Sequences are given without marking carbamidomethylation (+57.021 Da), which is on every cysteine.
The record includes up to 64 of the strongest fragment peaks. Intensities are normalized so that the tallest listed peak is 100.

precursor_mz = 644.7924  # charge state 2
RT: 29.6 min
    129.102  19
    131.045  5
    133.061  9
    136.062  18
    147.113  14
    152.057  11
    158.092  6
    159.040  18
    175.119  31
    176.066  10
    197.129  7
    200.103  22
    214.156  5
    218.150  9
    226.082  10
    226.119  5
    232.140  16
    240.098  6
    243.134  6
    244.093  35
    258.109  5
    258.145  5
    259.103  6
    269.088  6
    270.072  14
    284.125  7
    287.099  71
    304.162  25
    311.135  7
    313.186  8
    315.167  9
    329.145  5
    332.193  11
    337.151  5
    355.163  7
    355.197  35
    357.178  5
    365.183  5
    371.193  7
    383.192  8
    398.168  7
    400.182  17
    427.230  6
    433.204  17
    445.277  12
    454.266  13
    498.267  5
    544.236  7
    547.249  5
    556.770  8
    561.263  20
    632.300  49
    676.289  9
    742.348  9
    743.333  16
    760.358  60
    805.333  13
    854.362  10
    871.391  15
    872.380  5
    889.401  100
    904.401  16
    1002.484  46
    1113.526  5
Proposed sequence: [Carbamyl]-DQLEQAQEER (confidence 99%)
Modified residues: carbamylation on the N-terminus
Formula: C50H81N17O23
Theoretical neutral mass: 1287.5691 Da
Precursor mass error: +0.9 ppm
Explained intensity: 63%
Species: Homo sapiens
Annotated peaks: a1 = 131.045, y1-NH3 = 158.092, b1 = 159.040, y1 = 175.119, int QA = 200.103, int EQ-H2O = 240.098, int LE = 243.134, int EQ = 258.109, a2 = 259.103, b2-H2O = 269.088, b2-NH3 = 270.072, b2 = 287.099, y2 = 304.162, int EQA-H2O = 311.135, int EQA = 329.145, int QLE = 371.193, b3 = 400.182, y3 = 433.204, y4-NH3 = 544.236, y9-H2O++ = 556.770, y4 = 561.263, y5 = 632.300, y6-H2O = 742.348, y6-NH3 = 743.333, y6 = 760.358, y7-H2O = 871.391, y7-NH3 = 872.380, y7 = 889.401, y8 = 1002.484, y9-NH3 = 1113.526

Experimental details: The sample is from Homo sapiens. Conditions of this sample: clinical group: histologically normal; time: adult; material: CD4+ T cells; extract: basic reversed-phase peptide fractionation; method: basic reversed-phase fractionation, LTQ Orbitrap Elite; fraction: 13. For digestion, trypsin was used. Frag. method: HCD.